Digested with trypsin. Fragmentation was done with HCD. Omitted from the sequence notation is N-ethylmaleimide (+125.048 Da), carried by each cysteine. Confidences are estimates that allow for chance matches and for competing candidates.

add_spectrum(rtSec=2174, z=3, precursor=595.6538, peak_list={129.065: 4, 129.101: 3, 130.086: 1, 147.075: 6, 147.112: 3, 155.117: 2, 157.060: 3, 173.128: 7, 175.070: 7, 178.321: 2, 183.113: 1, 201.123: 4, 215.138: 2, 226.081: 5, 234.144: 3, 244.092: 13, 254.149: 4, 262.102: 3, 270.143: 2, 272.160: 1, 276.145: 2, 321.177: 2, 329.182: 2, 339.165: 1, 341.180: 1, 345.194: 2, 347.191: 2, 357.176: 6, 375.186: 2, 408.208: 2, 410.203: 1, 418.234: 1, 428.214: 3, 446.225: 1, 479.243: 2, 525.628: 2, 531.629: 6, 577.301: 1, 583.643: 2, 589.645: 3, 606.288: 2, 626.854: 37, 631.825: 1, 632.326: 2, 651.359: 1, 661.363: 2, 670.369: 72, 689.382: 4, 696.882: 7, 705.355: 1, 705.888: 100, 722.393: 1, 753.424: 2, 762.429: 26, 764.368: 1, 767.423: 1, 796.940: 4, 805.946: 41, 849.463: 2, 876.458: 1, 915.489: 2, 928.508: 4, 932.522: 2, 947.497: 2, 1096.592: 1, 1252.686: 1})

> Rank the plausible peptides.
SSSLASPARPAAPLASSSK
Certainty: 99%

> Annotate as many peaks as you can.
* 129.101 = y1-H2O+
* 130.086 = y1-NH3+
* 147.075 = a2+
* 147.112 = y1+
* 157.060 = b2-H2O+
* 173.128 = int. SL-CO
* 175.070 = b2+
* 183.113 = int. SL-H2O
* 201.123 = int. SL
* 234.144 = y2+
* 244.092 = b3-H2O+
* 254.149 = int. SLA-H2O
* 262.102 = b3+
* 272.160 = int. SLA
* 321.177 = y3+
* 345.194 = y7++
* 347.191 = a4+
* 357.176 = b4-H2O+
* 375.186 = b4+
* 408.208 = y4+
* 428.214 = b5-H2O+
* 446.225 = b5+
* 479.243 = y5+
* 589.645 = precursor-H2O+++
* 626.854 = y13++
* 661.363 = y14-H2O++
* 670.369 = y14++
* 689.382 = y7+
* 696.882 = y15-H2O++
* 705.888 = y15++
* 753.424 = y16-H2O++
* 762.429 = y16++
* 796.940 = y17-H2O++
* 805.946 = y17++
* 849.463 = y18++
* 928.508 = y10+
* 1252.686 = y13+